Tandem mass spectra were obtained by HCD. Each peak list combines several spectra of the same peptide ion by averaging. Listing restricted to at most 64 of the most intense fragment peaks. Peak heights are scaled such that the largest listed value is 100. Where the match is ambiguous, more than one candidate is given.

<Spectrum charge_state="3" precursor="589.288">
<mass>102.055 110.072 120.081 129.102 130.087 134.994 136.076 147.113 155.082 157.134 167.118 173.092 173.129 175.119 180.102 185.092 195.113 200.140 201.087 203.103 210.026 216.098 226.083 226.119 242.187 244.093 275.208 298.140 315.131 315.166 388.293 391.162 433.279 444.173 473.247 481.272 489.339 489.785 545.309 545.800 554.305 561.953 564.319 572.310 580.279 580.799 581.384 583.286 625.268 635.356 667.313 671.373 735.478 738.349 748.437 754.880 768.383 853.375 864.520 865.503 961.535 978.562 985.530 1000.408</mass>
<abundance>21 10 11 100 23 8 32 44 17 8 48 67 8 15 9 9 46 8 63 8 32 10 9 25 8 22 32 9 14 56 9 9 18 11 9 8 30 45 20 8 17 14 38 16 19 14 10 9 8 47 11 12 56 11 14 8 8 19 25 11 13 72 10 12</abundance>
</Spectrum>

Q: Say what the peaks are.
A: 147.113 -> y1 +K, 275.208 -> y2 +K, 433.279 -> y4 +SA, 564.319 -> y5 +M, 635.356 -> y6 +A, 748.437 -> y7 +L, 768.383 -> y13^2+, 129.102 -> y1-H2O, 130.087 -> y1-NH3, 738.349 -> b6-H2O, 853.375 -> b7-H2O, 1000.408 -> b8-H2O, 102.055 -> a1, 203.103 -> a2, 583.286 -> parent-H2O^3+, 136.076 -> immonium Y

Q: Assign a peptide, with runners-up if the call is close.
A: ETYKYADM(+15.99)LAMSAKK
Confidence in the match: 99%

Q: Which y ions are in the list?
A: y1, y2, y4, y5, y6, y7 and y13.

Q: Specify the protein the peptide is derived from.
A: Tryptophanase (tnaA, P0A853), residues 256 to 270.